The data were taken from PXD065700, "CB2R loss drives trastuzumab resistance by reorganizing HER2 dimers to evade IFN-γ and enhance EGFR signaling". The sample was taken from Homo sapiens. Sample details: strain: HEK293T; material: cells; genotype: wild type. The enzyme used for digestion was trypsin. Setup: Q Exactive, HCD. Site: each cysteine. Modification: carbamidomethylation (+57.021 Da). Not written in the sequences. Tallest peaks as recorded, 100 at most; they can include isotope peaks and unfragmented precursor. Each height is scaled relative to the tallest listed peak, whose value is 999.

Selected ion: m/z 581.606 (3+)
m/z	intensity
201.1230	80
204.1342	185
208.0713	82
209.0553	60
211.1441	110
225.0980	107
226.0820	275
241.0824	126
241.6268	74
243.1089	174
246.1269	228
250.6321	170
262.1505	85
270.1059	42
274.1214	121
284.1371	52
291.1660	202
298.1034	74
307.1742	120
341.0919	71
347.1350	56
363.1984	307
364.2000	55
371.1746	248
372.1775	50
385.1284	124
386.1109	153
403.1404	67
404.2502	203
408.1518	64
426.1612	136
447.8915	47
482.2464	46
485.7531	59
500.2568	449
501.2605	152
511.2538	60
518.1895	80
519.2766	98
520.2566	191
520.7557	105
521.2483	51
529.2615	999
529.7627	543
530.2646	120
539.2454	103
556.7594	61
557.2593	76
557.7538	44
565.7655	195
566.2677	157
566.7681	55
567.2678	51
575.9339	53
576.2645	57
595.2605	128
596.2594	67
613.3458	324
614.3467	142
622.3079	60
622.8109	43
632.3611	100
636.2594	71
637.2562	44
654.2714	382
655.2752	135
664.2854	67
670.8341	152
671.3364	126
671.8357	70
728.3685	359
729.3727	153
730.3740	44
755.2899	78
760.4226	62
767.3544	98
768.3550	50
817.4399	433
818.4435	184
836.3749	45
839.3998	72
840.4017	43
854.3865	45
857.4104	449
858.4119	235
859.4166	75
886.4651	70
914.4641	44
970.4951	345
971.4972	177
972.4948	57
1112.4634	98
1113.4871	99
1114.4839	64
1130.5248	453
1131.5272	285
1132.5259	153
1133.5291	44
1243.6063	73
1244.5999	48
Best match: QNCPICLEDIHTSR (prob. 99%)
PTMs: only the fixed ones
Bond coverage: 11 of 13
Neutral mass: 1741.796 Da
Order taken from the database: Q1-N2, S13-R14
Fragment annotation: 211.1441 [int. PI] | 225.0980 [b_2-H2O] | 226.0820 [b_2-NH3] | 241.6268 [y_4-H2O 2+] | 243.1089 [b_2] | 246.1269 [int. IC-CO] | 250.6321 [y_4 2+] | 262.1505 [y_2] | 274.1214 [int. IC] | 307.1742 [y_5 2+] | 363.1984 [y_3] | 364.2000 [y_3 isotope] | 371.1746 [int. CPI] | 372.1775 [int. CPI isotope] | 385.1284 [b_3-H2O] | 386.1109 [b_3-NH3] | 403.1404 [b_3] | 482.2464 [y_4-H2O] | 485.7531 [y_8 2+] | 500.2568 [y_4] | 501.2605 [y_4 isotope] | 518.1895 [int. CLED] | 556.7594 [y_9-H2O 2+] | 557.2593 [y_9-H2O 2+ isotope] | 565.7655 [y_9 2+] | 566.2677 [y_9 2+ isotope] | 566.7681 [y_9 2+ 2nd isotope] | 567.2678 [y_9 2+ 3rd isotope] | 595.2605 [b_5-H2O] | 596.2594 [b_5-H2O isotope] | 613.3458 [y_5] | 614.3467 [y_5 isotope] | 622.3079 [y_10 2+] | 622.8109 [y_10 2+ isotope] | 670.8341 [y_11 2+] | 671.3364 [y_11 2+ isotope] | 671.8357 [y_11 2+ 2nd isotope] | 728.3685 [y_6] | 729.3727 [y_6 isotope] | 730.3740 [y_6 2nd isotope] | 755.2899 [b_6-H2O] | 839.3998 [y_7-H2O] | 840.4017 [y_7-H2O isotope] | 857.4104 [y_7] | 858.4119 [y_7 isotope] | 859.4166 [y_7 2nd isotope] | 970.4951 [y_8] | 971.4972 [y_8 isotope] | 972.4948 [y_8 2nd isotope] | 1130.5248 [y_9] | 1131.5272 [y_9 isotope] | 1132.5259 [y_9 2nd isotope] | 1133.5291 [y_9 3rd isotope] | 1243.6063 [y_10] | 1244.5999 [y_10 isotope]